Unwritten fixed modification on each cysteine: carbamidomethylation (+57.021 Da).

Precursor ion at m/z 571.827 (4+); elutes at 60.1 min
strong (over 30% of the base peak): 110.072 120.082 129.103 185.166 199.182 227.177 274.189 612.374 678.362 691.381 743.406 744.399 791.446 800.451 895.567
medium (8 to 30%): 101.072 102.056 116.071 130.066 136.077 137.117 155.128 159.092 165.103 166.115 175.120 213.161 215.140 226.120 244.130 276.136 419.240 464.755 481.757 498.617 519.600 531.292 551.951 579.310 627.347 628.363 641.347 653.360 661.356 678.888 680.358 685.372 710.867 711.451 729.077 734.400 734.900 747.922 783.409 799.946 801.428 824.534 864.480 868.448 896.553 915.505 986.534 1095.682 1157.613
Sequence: VIDKTKLDTLATGHLFQEVR
Confidence: very strong
Modifications: none | Elemental formula: C102H170N28O31 | Intensity explained: 41% | Source protein: SNF-related serine/threonine-protein kinase (SNRK, Q9NRH2) | Observed mass: 2283.279 Da
Assignments:
| m/z | ion |
|---|---|
| 175.12 | y1 |
| 274.19 | y2 |
| 531.29 | y4 |
| 678.36 | y5 |
| 791.45 | y6 |
| 464.76 | y7++ |
| 1157.61 | y10 |
| 579.31 | y10++ |
| 864.48 | y15++ |
| 691.38 | y18+++ |
| 729.08 | y19+++ |
| 213.16 | b2 |
| 678.89 | b13++ |
| 498.62 | b14+++ |
| 185.17 | a2 |
| 101.07 | Imm-Q |
| 102.06 | Imm-E |
| 110.07 | Imm-H |
| 120.08 | Imm-F |

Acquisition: organism=Homo sapiens. Conditions of this sample: extract: whole proteome; method: triplex SILAC (light/medium/heavy), basic reversed-phase fractionation, Q Exactive; silac mix: light DMSO, medium lenalidomide 1 uM, heavy lenalidomide 10 uM; fraction: 21. Digest: trypsin. Peptides were fragmented with HCD.